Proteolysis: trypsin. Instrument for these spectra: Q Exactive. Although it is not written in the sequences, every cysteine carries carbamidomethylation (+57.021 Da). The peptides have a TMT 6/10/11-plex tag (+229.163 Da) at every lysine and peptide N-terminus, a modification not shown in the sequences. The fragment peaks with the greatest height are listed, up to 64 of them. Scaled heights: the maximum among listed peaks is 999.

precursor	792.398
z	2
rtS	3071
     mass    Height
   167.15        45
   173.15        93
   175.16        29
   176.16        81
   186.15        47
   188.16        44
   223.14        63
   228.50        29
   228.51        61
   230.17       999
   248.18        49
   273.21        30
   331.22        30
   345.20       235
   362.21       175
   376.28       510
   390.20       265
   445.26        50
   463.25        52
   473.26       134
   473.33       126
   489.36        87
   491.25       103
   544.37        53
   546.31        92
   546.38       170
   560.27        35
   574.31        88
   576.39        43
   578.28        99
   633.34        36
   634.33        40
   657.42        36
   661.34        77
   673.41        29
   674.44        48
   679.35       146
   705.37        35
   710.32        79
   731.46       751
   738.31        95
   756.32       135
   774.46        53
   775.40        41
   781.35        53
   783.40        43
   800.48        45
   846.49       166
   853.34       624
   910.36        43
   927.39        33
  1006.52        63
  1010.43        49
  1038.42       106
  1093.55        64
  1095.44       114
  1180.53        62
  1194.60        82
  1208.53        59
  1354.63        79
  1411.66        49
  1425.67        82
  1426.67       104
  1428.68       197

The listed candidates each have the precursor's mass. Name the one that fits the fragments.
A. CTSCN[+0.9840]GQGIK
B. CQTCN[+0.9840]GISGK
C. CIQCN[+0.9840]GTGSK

A fits best.

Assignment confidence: 99%
Identified fragments:
230.17,intact tag
362.21,a1
376.28,y1
390.20,b1
463.25,a2
489.36,y2
491.25,b2
546.38,y3
560.27,b3-H2O
578.28,b3
657.42,y4-NH3
674.44,y4
710.32,a4
731.46,y5
738.31,b4
783.40,p-H2O++
846.49,y6
853.34,b5
910.36,b6
1006.52,y7
1010.43,a7
1038.42,b7
1093.55,y8
1095.44,b8
1180.53,a9
1194.60,y9
1208.53,b9